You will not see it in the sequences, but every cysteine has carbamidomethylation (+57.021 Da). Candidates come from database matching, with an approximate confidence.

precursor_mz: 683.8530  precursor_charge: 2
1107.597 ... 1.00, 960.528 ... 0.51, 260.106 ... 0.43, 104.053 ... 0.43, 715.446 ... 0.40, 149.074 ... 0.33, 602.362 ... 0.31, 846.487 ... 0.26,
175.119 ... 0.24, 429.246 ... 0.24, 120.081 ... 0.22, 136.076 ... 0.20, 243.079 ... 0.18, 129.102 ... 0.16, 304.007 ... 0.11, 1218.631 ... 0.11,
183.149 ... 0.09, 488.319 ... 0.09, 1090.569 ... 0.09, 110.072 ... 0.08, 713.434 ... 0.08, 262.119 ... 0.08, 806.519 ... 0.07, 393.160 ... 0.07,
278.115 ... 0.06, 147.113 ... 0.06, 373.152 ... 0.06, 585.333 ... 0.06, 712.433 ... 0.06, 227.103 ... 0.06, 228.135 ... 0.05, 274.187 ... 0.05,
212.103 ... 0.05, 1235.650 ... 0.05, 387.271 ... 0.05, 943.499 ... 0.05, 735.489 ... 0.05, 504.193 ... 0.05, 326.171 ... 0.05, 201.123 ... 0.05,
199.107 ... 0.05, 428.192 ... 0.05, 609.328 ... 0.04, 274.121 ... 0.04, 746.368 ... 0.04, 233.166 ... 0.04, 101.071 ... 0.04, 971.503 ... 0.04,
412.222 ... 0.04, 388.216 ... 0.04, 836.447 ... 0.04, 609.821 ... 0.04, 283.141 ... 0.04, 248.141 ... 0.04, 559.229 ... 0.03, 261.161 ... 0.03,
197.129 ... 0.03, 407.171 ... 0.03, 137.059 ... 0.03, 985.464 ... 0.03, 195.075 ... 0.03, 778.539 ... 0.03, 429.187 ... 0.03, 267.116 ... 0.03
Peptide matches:
#1 MQFNMINTLVR - 99%
Modifications: none
Chemical formula: C59H99N17O16S2
Theoretical neutral mass: 1365.6897 Da
Source protein: Uncharacterized protein (HCBAA847_1090, A0AAI8MIX3)
Species: Helicobacter cinaedi
Observed mass: 1365.691 Da
Order not shown by the fragments: none
Fragment matches:
m/z 101.071: imm Q
m/z 104.053: imm M
m/z 120.081: imm F
m/z 175.119: y_1
m/z 228.135: int(IN)
m/z 243.079: b_2-NH3
m/z 260.106: b_2
m/z 262.119: int(FN)
m/z 274.187: y_2
m/z 387.271: y_3
m/z 393.160: int(FNM)
m/z 407.171: b_3
m/z 488.319: y_4
m/z 504.193: b_4-NH3
m/z 585.333: y_5-NH3
m/z 602.362: y_5
m/z 609.328: y_10-H2O 2+
m/z 609.821: y_10-NH3 2+
m/z 715.446: y_6
m/z 846.487: y_7
m/z 943.499: y_8-NH3
m/z 960.528: y_8
m/z 1090.569: y_9-NH3
m/z 1107.597: y_9
m/z 1218.631: y_10-NH3
m/z 1235.650: y_10

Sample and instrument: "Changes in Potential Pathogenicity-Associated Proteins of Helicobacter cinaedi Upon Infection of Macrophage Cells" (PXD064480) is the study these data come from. In terms of species, the sample is from Helicobacter cinaedi CCUG 18818 = ATCC BAA-847. The sample: strain: ATCC BAA-847. The digest was prepared with trypsin. Instrument of acquisition: Q Exactive HF.